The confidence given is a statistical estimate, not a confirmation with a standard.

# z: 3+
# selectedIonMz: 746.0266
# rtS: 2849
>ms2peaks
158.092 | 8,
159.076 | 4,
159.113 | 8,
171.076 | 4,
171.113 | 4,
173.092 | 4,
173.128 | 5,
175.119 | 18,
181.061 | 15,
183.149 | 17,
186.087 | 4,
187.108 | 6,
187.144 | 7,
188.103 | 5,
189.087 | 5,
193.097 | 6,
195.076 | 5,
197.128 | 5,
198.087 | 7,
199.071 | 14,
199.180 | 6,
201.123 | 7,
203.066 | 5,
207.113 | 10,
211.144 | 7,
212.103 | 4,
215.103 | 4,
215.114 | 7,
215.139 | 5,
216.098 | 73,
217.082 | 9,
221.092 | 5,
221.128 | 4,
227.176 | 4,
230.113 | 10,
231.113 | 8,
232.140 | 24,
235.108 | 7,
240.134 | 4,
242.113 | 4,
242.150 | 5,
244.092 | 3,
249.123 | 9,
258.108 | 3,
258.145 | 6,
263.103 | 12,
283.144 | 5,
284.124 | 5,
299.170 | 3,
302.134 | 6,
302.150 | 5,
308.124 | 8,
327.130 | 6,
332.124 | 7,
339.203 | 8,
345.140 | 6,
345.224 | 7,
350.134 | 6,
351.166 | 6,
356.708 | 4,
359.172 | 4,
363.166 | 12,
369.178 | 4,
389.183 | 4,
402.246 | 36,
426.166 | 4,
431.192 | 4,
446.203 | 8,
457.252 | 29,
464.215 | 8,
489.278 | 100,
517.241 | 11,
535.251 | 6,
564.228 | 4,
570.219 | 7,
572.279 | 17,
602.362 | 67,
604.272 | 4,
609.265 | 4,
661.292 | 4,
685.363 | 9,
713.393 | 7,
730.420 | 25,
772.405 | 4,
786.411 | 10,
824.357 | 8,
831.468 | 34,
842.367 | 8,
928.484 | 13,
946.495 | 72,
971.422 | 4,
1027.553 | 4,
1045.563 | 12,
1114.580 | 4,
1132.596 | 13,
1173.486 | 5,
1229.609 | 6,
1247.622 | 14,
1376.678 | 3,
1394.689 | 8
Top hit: SQFTASGYFDSVDTQISGLGR, secure
Chemical formula: C97H146N26O35
Monoisotopic mass: 2235.0444 Da
Error: +6.1 ppm
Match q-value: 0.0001
From protein: Cobalt chelatase (CbiK) (cbiK, C7GBL6)
Taxon: Roseburia intestinalis
Neutral mass: 2235.058 Da
Stretches of unproven order: S1-Q2, S6-Y8
Annotated peaks:
- y1-NH3, 158.092
- int(AS), 159.076
- int(SV-CO), 159.113
- int(GL), 171.113
- int(TA), 173.092
- int(IS-CO), 173.128
- y1, 175.119
- int(SV), 187.108
- a2, 188.103
- int(DT-CO), 189.087
- int(GY-CO), 193.097
- b2-H2O, 198.087
- b2-NH3, 199.071
- int(IS), 201.123
- int(DS), 203.066
- int(TQ-H2O), 212.103
- int(VD), 215.103
- y2-NH3, 215.114
- b2, 216.098
- int(DT), 217.082
- int(GY), 221.092
- int(FT-CO), 221.128
- int(TQ), 230.113
- int(FT-H2O), 231.113
- y2, 232.140
- int(FD-CO), 235.108
- int(ISG-H2O), 240.134
- int(QI), 242.150
- int(FT), 249.123
- int(ISG), 258.145
- int(FD), 263.103
- int(DSV-H2O), 284.124
- int(DSV), 302.134
- int(SGY), 308.124
- int(DTQ-H2O), 327.130
- int(FDS-H2O), 332.124
- int(DTQ), 345.140
- y3, 345.224
- int(FDS), 350.134
- y7-H2O++, 356.708
- b3, 363.166
- y4, 402.246
- int(YFD), 426.166
- b4-H2O, 446.203
- b4, 464.215
- y5, 489.278
- b5-H2O, 517.241
- b5, 535.251
- y6, 602.362
- b6-H2O, 604.272
- b7-H2O, 661.292
- y7-NH3, 713.393
- y7, 730.420
- b8-H2O, 824.357
- y8, 831.468
- b8, 842.367
- y9-H2O, 928.484
- y9, 946.495
- b9-H2O, 971.422
- y10-H2O, 1027.553
- y10, 1045.563
- y11-H2O, 1114.580
- y11, 1132.596
- b11-H2O, 1173.486
- y12-H2O, 1229.609
- y12, 1247.622
- y13-H2O, 1376.678
- y13, 1394.689

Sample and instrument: The sample was sourced from Roseburia intestinalis L1-82. Sample details: strain: L1-82; genome: PRJNA30005; medium: YCFA with 0.5% glucose; time: mid-exponential phase. Peptides were produced with trypsin as the protease. Instrument: Q Exactive; fragmentation: HCD.